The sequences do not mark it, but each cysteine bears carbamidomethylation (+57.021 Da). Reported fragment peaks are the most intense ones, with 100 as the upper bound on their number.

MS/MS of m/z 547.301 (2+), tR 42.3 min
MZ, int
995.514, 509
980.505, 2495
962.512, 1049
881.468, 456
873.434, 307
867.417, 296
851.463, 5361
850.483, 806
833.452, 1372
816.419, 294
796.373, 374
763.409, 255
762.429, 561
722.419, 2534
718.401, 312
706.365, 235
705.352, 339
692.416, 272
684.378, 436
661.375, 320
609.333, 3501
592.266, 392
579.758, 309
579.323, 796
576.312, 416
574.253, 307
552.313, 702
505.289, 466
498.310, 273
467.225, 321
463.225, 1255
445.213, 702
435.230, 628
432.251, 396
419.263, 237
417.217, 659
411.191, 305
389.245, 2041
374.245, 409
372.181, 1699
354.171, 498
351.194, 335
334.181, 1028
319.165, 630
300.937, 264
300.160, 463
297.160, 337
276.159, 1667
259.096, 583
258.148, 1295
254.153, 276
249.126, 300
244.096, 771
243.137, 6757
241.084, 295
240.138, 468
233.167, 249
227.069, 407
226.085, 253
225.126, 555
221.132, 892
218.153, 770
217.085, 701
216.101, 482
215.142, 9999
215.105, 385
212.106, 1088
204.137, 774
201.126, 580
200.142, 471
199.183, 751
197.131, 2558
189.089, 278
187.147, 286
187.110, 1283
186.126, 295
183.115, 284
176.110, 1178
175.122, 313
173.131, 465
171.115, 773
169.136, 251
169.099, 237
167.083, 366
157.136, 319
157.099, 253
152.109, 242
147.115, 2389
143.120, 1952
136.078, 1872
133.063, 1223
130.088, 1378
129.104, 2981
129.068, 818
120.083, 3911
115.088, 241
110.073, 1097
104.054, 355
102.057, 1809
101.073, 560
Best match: LEELGYIEK
Match probability: 0.99
Modifications: none; Calculated monoisotopic mass: 1092.5703 Da; Precursor neutral mass: 1092.587 Da; Order taken from the database: none
Annotation: a2 at 215.142, b2 at 243.137, y7 at 851.463, y5 at 609.333, y1-H2O at 129.104, y6 at 722.419, y8 at 980.505, y1 at 147.115, y3 at 389.245, internal LG-CO at 143.120, imm(Y) at 136.078, imm(E) at 102.057, b3 at 372.181, y2 at 276.159, y1-NH3 at 130.088, y7-H2O at 833.452, y2-H2O at 258.148, internal ELGY at 463.225, internal LGY at 334.181, internal LG at 171.115, y4 at 552.313, internal EE at 259.096, b2-H2O at 225.126, b3-H2O at 354.171, internal ELG at 300.160, b6 at 705.352, internal EE-H2O at 241.084

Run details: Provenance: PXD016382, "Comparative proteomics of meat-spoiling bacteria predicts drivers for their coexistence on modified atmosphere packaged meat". Conditions of this sample: material: bacterial cells; medium: meat simulation medium; time: exponential growth phase. Protease for the digest: trypsin. Precursors were fragmented using HCD; instrument: Q Exactive HF-X.